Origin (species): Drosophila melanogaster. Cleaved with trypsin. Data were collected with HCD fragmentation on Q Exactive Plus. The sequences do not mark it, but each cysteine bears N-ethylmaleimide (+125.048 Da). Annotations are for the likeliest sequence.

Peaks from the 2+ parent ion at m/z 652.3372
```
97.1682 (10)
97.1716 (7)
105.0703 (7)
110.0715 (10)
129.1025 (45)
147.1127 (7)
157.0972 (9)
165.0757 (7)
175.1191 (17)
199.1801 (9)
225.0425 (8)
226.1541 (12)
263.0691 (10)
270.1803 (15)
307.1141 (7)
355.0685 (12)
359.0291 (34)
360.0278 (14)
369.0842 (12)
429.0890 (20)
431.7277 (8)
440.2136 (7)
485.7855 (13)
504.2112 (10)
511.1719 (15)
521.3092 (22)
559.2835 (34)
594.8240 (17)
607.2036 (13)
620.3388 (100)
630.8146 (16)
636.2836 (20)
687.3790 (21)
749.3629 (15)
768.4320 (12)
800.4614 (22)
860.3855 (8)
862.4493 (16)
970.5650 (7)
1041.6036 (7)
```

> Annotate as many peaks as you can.
175.12	y1
559.28	y5
687.38	y6
800.46	y7
970.57	y9
485.79	y9^2
1041.60	y10
521.31	y10^2
594.82	y11^2
263.07	b2
504.21	b5
440.21	b5-CH4SO
620.34	parent-CH4SO^2

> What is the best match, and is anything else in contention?
  DM[Oxidation]AGLLKPESAR - very strong, 99%

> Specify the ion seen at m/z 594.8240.
The annotation at m/z 594.8240 is y11^2, which stands for the last 11 residues (MAGLLKPESAR), charge 2+.

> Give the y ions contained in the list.
y1, y5, y6, y7, y9, y10 and y11.

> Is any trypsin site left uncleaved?
None were missed.